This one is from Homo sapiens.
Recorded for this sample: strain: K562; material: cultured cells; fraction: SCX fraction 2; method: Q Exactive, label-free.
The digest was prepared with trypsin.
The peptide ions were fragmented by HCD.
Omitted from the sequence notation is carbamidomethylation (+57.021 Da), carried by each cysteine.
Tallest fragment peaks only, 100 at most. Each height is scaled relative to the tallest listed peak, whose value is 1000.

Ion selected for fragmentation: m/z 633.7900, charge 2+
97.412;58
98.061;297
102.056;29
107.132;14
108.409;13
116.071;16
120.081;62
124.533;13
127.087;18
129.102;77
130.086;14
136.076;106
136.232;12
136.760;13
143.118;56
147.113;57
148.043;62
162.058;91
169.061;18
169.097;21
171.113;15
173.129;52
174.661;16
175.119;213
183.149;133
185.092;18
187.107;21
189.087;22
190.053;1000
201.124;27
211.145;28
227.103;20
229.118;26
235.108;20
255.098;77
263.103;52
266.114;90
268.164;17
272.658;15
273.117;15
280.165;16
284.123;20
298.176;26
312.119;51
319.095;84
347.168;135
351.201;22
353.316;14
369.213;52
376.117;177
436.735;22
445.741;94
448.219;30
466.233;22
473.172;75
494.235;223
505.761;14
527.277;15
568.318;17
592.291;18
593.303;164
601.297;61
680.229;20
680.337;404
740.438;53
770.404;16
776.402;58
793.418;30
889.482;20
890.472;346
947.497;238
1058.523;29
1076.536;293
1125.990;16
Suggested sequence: [Carbamyl]-M[Oxidation]EGPLSVFGDR, probability 99%
Mods: carbamylation on the N-terminus and oxidation on M1 | Molecular formula: C53H83N15O19S | Calculated mass: 1265.5710 Da | Cleavages seen: 9 of 10 | From protein: T-complex protein 1 subunit alpha (TCP1, P17987) | Observed mass: 1265.565 Da | Stretches of unproven order: G9-D10
Peak labels: 680.337 [y6] | 890.472 [y8] | 1076.536 [y10] | 947.497 [y9] | 494.235 [y4] | 175.119 [y1] | 593.303 [y5] | 347.168 [y3] | 183.149 [int. PL-CO] | 445.741 [y8(2+)] | 266.114 [int. EGP-H2O] | 120.081 [imm. F] | 173.129 [int. LS-CO] | 793.418 [y7] | 1058.523 [y10-H2O] | 102.056 [imm. E] | 211.145 [int. PL] | 201.124 [int. LS] | 298.176 [int. PLS] | 436.735 [y8-H2O(2+)] | 187.107 [int. SV] | 169.097 [int. SV-H2O] | 284.123 [int. EGP] | 268.164 [int. GPL] | 280.165 [int. PLS-H2O] | 273.117 [y2-NH3]